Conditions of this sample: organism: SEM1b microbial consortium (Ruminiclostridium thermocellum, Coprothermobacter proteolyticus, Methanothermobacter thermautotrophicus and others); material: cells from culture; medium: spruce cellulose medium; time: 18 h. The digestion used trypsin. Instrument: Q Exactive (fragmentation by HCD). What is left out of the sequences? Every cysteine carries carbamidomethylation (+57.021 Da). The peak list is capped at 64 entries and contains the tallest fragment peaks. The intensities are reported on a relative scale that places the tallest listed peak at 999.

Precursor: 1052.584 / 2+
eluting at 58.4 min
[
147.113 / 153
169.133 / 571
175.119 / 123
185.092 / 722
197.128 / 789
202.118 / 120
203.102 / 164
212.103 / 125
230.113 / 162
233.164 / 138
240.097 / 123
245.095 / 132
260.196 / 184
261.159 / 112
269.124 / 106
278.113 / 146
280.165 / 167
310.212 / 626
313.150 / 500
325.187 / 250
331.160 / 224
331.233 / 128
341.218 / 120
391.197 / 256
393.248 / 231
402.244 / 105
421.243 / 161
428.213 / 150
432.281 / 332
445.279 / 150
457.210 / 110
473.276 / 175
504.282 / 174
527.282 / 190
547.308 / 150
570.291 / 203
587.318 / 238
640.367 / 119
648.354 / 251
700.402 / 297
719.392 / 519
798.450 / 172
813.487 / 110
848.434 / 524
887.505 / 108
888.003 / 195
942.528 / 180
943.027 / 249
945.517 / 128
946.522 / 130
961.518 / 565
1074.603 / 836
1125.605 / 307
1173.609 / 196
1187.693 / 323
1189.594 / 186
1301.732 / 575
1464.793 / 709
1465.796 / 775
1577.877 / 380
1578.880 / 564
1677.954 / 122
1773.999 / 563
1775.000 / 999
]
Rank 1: TTQPVLYNILLEATDTALK - very strong
Monoisotopic mass: 2103.1463 Da | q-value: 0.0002 | Observed mass: 2103.153 Da | Order taken from the database: none
Explained peaks:
y(1): 147.113
y(2): 260.196
y(3): 331.233
y(4): 432.281
y(5): 547.308
y(6): 648.354
y(7): 719.392
y(8): 848.434
y(9): 961.518
y(10): 1074.603
y(11): 1187.693
y(12): 1301.732
y(13): 1464.793
y(14): 1577.877
y(16): 1773.999
y(16)²⁺: 887.505
b(2): 203.102
b(3): 331.160
b(4): 428.213
b(5): 527.282
b(6): 640.367
y(17)-H2O²⁺: 942.528
b(2)-H2O: 185.092
b(3)-H2O: 313.150
PV-CO internal: 169.133
PV internal: 197.128
TQ-CO internal: 202.118
TQ-H2O internal: 212.103
TQ internal: 230.113
YN internal: 278.113
PVL internal: 310.212
QPV internal: 325.187
NIL internal: 341.218
LYN internal: 391.197
PVLY internal: 473.276
LYNI internal: 504.282
PVLYN internal: 587.318
PVLYNI internal: 700.402
y(16)²⁺+i: 888.003
y(17)-H2O²⁺+i: 943.027
y(13)+i: 1465.796
y(14)+i: 1578.880
y(16)+i: 1775.000